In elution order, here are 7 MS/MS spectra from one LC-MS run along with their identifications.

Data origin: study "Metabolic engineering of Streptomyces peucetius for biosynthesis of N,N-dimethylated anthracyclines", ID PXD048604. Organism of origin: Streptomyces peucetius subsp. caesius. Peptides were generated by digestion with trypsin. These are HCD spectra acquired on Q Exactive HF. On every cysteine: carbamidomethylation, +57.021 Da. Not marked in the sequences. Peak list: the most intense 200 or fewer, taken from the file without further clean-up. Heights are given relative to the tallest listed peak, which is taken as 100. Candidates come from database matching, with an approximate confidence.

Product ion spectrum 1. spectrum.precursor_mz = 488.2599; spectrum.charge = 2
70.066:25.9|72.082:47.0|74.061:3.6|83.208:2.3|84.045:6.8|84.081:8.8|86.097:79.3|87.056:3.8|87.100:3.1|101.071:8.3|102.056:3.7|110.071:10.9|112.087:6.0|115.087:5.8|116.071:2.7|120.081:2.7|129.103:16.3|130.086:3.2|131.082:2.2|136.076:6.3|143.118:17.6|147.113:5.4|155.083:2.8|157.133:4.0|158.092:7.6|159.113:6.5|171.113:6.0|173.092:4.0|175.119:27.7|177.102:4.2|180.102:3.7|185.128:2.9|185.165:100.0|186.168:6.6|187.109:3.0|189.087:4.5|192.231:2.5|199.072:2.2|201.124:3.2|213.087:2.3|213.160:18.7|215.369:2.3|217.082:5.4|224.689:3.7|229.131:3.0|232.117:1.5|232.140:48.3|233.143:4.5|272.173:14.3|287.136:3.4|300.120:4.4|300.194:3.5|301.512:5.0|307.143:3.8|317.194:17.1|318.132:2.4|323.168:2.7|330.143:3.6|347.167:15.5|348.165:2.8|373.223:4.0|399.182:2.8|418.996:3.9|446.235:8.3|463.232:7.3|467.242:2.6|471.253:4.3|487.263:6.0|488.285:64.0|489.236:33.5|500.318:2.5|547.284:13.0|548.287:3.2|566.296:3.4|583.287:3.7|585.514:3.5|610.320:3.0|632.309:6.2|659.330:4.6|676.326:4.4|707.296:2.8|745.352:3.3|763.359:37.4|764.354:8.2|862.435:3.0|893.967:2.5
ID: LVSETVDGR
P(correct): 99%
Runners-up: nothing close
Mods: none
Formula: C40H70N12O16
Mass error: +2.0 ppm
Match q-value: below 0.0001
Source protein: DUF6531 domain-containing protein (OGH68_15440, A0ABY6I6W5)
Matched peaks: 72.082 -> immonium V, 74.061 -> immonium T, 84.045 -> immonium E-H2O, 86.097 -> immonium L/I, 87.100 -> immonium L/I+i, 102.056 -> immonium E, 112.087 -> immonium R-NH3, 158.092 -> y1-NH3, 159.113 -> internal VS-CO, 175.119 -> y1, 185.165 -> a2, 186.168 -> a2+i, 187.109 -> internal VS, 189.087 -> internal SE-CO, 199.072 -> internal SE-H2O, 201.124 -> internal TV, 213.160 -> b2, 217.082 -> internal SE, 232.140 -> y2, 233.143 -> y2+i, 300.120 -> internal SET-H2O, 300.194 -> b3, 318.132 -> internal SET, 330.143 -> y3-NH3, 347.167 -> y3, 446.235 -> y4, 547.284 -> y5, 548.287 -> y5+i, 676.326 -> y6, 745.352 -> y7-H2O, 763.359 -> y7, 862.435 -> y8

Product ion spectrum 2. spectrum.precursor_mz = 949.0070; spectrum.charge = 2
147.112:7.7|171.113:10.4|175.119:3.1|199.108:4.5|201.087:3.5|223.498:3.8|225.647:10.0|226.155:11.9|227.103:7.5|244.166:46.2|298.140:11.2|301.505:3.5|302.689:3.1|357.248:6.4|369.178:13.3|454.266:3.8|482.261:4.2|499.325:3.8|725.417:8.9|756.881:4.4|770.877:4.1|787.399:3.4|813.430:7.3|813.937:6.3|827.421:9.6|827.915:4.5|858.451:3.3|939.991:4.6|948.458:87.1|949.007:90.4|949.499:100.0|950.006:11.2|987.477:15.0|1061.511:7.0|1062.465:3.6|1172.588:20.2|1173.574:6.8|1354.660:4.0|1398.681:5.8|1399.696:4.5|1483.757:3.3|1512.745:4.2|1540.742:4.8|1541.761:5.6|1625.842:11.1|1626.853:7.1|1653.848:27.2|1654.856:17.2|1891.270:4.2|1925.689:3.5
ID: VAEETTRAEGKPEAALPK
P(correct): 90%
Runners-up: nothing close
Mods: none
Formula: C81H137N23O29
Mass error: +2.2 ppm
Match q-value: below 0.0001
Source protein: Elongation factor Ts (tsf, A0ABY6ICE8)
Matched peaks: 147.112 -> y1, 171.113 -> b2, 199.108 -> internal PE-CO, 201.087 -> internal AE, 226.155 -> y2-H2O, 227.103 -> internal PE, 244.166 -> y2, 298.140 -> internal PEA, 357.248 -> y3, 369.178 -> internal PEAA, 482.261 -> internal PEAAL, 499.325 -> y5, 725.417 -> y7, 770.877 -> b15²⁺, 787.399 -> b7, 827.421 -> b16²⁺, 939.991 -> precursor-H2O²⁺, 949.007 -> precursor²⁺, 987.477 -> b9, 1172.588 -> b11, 1398.681 -> b13, 1399.696 -> b13+i, 1540.742 -> b15, 1625.842 -> a16, 1626.853 -> a16+i, 1653.848 -> b16, 1654.856 -> b16+i

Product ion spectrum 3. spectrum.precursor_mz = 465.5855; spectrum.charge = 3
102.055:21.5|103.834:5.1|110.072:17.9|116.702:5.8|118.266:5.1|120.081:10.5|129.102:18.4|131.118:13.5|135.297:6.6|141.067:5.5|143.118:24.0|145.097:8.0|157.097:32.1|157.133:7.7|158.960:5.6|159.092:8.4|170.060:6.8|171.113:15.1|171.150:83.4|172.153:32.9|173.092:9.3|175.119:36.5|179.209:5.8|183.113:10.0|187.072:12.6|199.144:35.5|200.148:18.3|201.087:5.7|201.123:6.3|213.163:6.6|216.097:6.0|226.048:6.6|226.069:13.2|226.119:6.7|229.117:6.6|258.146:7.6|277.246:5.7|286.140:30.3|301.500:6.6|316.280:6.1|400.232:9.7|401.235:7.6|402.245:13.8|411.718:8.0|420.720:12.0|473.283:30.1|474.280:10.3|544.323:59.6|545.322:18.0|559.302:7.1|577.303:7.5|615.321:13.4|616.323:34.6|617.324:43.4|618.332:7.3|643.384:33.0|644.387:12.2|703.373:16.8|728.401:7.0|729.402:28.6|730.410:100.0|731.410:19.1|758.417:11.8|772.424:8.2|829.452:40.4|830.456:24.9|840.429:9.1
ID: LQAELHTEAVQR
P(correct): 90%
Runners-up: nothing close
Mods: none
Formula: C59H99N19O20
Mass error: +2.4 ppm
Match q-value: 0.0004
Matched peaks: 102.055 -> immonium E, 110.072 -> immonium H, 175.119 -> y1, 402.245 -> y3, 411.718 -> y7-H2O²⁺, 420.720 -> y7²⁺, 473.283 -> y4, 577.303 -> y10²⁺, 703.373 -> y6, 840.429 -> y7
Probable co-eluting peptide: VGEVAANIR, charge 2, m/z 464.77; its peaks: 157.097 -> b2, 286.140 -> b3, 544.323 -> y5, 643.384 -> y6, 829.452 -> y8

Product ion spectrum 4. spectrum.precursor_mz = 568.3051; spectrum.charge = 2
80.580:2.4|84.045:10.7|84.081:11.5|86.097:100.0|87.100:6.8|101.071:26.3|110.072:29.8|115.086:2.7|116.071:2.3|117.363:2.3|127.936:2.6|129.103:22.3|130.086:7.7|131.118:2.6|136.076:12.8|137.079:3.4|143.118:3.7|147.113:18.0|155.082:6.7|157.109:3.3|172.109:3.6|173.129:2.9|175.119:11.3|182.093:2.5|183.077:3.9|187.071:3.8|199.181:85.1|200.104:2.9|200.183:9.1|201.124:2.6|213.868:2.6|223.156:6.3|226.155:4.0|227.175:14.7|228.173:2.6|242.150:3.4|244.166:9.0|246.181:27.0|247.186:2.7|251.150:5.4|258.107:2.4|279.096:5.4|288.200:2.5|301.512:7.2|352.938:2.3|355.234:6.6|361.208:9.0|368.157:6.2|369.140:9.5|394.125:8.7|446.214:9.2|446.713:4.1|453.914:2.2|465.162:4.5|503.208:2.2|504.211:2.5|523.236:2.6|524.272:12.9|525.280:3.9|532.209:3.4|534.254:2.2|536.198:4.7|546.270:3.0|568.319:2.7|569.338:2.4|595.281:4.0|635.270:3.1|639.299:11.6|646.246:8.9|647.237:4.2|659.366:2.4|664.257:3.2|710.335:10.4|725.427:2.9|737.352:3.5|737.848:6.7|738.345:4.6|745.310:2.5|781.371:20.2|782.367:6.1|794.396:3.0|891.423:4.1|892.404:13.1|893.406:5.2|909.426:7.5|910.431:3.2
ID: LIQAADYDVK
P(correct): 99%
Runners-up: nothing close
Mods: none
Formula: C51H82N12O17
Mass error: +3.1 ppm
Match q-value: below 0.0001
Source protein: ATP-dependent Clp protease ATP-binding subunit ClpX (clpX, A0ABY6I5V9)
Matched peaks: 84.045 -> immonium Q-NH3, 84.081 -> immonium K-NH3, 86.097 -> immonium L/I, 87.100 -> immonium L/I+i, 101.071 -> immonium Q, 129.103 -> y1-H2O, 130.086 -> y1-NH3, 136.076 -> immonium Y, 137.079 -> immonium Y+i, 147.113 -> y1, 172.109 -> internal QA-CO, 187.071 -> internal AD, 199.181 -> a2, 200.104 -> internal QA, 200.183 -> a2+i, 227.175 -> b2, 242.150 -> internal IQ, 246.181 -> y2, 247.186 -> y2+i, 258.107 -> internal AAD, 279.096 -> internal DY, 355.234 -> b3, 361.208 -> y3, 394.125 -> internal DYD, 446.214 -> y8-H2O²⁺, 446.713 -> y8-H2O²⁺+i, 465.162 -> internal ADYD, 524.272 -> y4, 525.280 -> y4+i, 639.299 -> y5, 710.335 -> y6, 781.371 -> y7, 891.423 -> y8-H2O, 892.404 -> y8-NH3, 893.406 -> y8-NH3+i, 909.426 -> y8, 910.431 -> y8+i

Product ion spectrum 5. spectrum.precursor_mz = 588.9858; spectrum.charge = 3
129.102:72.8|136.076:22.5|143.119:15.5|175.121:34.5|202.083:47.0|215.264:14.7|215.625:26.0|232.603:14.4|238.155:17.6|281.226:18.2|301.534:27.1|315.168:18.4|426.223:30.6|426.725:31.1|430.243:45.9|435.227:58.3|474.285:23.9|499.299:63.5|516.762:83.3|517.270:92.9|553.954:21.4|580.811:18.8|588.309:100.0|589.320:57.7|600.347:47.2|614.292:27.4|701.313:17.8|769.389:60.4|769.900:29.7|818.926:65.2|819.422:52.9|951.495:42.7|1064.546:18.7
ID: KVYRPFESGLASPTGR
P(correct): 90%
Runners-up: nothing close
Mods: none
Formula: C79H125N23O23
Mass error: +2.1 ppm
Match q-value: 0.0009
Source protein: Pyruvate carboxylase (OGH68_01335, A0ABY6HZW2)
Matched peaks: 136.076 -> immonium Y, 175.121 -> y1, 215.625 -> y4²⁺, 430.243 -> y4, 517.270 -> y5, 580.811 -> b10-NH3²⁺, 769.389 -> y14²⁺, 818.926 -> y15²⁺, 819.422 -> y15²⁺+i, 1064.546 -> b9

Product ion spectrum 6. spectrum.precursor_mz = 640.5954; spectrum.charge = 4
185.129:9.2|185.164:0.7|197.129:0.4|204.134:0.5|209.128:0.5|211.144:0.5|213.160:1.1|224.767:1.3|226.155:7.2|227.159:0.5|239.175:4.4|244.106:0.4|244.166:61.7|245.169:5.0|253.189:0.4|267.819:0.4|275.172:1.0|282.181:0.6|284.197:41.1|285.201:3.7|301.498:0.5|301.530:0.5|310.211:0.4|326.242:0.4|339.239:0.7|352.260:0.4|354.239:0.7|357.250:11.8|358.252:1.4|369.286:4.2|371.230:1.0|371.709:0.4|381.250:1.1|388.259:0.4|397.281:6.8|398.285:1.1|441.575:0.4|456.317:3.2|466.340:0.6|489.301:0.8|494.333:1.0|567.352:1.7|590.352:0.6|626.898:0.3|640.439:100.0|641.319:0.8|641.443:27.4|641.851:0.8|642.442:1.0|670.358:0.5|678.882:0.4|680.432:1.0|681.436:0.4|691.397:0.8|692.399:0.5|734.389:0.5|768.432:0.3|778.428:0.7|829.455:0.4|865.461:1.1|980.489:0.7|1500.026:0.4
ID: KIEPVLTEGKGGEQLDSSTTTLAGK
P(correct): 90%
Runners-up: nothing close
Mods: none
Formula: C109H187N29O41
Mass error: +3.3 ppm
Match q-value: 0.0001
Matched peaks: 204.134 -> y2, 275.172 -> y3, 371.230 -> b3, 388.259 -> y4, 489.301 -> y5, 567.352 -> b5, 590.352 -> y6, 680.432 -> b6, 681.436 -> b6+i, 691.397 -> y7, 692.399 -> y7+i, 778.428 -> y8, 865.461 -> y9, 980.489 -> y10

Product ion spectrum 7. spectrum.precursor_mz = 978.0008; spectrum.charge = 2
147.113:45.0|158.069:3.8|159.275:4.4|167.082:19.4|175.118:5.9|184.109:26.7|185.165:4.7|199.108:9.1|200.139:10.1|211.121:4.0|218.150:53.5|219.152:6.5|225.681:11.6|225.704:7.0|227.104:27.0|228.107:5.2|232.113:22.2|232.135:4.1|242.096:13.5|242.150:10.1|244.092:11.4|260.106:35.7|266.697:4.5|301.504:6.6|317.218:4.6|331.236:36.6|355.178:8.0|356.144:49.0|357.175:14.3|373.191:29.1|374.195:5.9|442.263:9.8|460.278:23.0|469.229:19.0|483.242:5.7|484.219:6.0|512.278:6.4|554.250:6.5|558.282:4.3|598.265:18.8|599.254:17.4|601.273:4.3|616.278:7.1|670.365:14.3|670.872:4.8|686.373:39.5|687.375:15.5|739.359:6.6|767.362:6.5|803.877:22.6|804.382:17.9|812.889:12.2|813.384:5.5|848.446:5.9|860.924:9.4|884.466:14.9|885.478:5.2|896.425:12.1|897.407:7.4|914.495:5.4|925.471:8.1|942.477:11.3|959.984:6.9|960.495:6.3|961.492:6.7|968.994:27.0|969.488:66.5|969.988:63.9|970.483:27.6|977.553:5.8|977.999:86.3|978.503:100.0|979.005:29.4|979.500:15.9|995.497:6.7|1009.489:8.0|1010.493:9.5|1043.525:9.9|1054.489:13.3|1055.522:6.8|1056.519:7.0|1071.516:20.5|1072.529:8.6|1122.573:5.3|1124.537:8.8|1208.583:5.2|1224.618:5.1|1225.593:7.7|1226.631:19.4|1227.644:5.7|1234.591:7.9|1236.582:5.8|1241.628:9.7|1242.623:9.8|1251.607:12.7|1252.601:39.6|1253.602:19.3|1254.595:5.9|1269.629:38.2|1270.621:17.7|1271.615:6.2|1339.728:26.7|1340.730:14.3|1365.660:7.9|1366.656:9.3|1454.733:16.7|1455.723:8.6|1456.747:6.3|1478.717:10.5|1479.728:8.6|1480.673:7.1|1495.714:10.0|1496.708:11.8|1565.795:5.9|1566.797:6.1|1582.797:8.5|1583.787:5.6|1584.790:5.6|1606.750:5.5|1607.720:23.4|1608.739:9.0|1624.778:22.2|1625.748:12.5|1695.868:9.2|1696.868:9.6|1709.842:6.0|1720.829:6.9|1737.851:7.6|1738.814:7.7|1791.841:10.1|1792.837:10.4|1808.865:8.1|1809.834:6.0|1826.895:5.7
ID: QMLQDLGREPTPEELAK
P(correct): 99%
Runners-up: nothing close
Mods: none
Formula: C83H139N23O29S
Mass error: +2.1 ppm
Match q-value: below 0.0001
Source protein: RNA polymerase sigma factor SigA (sigA, A0ABY6ID11)
Matched peaks: 147.113 -> y1, 199.108 -> internal PT, 200.139 -> y2-H2O, 218.150 -> y2, 219.152 -> y2+i, 227.104 -> internal EP, 228.107 -> internal EP+i, 232.113 -> a2, 242.096 -> b2-H2O, 242.150 -> internal LQ, 244.092 -> internal QD, 260.106 -> b2, 331.236 -> y3, 355.178 -> b3-H2O, 356.144 -> internal PEE, 357.175 -> internal LQD, 373.191 -> b3, 374.195 -> b3+i, 442.263 -> y4-H2O, 460.278 -> y4, 469.229 -> internal PEEL, 483.242 -> b4-H2O, 484.219 -> b4-NH3, 554.250 -> internal PTPEE, 598.265 -> b5-H2O, 599.254 -> b5-NH3, 616.278 -> b5, 670.365 -> y12²⁺, 670.872 -> y12²⁺+i, 686.373 -> y6, 687.375 -> y6+i, 739.359 -> b13-H2O²⁺, 803.877 -> b14-H2O²⁺, 804.382 -> b14-H2O²⁺+i, 812.889 -> b14²⁺, 813.384 -> b14²⁺+i, 848.446 -> y15²⁺, 860.924 -> b15-NH3²⁺, 884.466 -> y8, 896.425 -> b16-NH3²⁺, 925.471 -> b8-NH3, 942.477 -> b8, 968.994 -> precursor-H2O²⁺, 969.488 -> precursor-NH3²⁺, 969.988 -> precursor-NH3²⁺+i, 970.483 -> precursor-NH3²⁺+2i, 977.999 -> precursor²⁺, 978.503 -> precursor²⁺+i, 979.005 -> precursor²⁺+2i, 979.500 -> precursor²⁺+3i, 995.497 -> y9-H2O, 1043.525 -> a9, 1054.489 -> b9-NH3, 1071.516 -> b9, 1072.529 -> b9+i, 1226.631 -> y11, 1227.644 -> y11+i, 1241.628 -> a11, 1242.623 -> a11+i, 1251.607 -> b11-H2O, 1252.601 -> b11-NH3, 1253.602 -> b11-NH3+i, 1254.595 -> b11-NH3+2i, 1269.629 -> b11, 1270.621 -> b11+i, 1271.615 -> b11+2i, 1339.728 -> y12, 1340.730 -> y12+i, 1366.656 -> b12, 1454.733 -> y13, 1478.717 -> b13-NH3, 1479.728 -> b13-NH3+i, 1495.714 -> b13, 1496.708 -> b13+i, 1565.795 -> y14-NH3, 1566.797 -> y14-NH3+i, 1582.797 -> y14, 1583.787 -> y14+i, 1584.790 -> y14+2i, 1606.750 -> b14-H2O, 1607.720 -> b14-NH3, 1624.778 -> b14, 1695.868 -> y15, 1696.868 -> y15+i, 1720.829 -> b15-NH3, 1737.851 -> b15, 1791.841 -> b16-NH3, 1792.837 -> b16-NH3+i, 1808.865 -> b16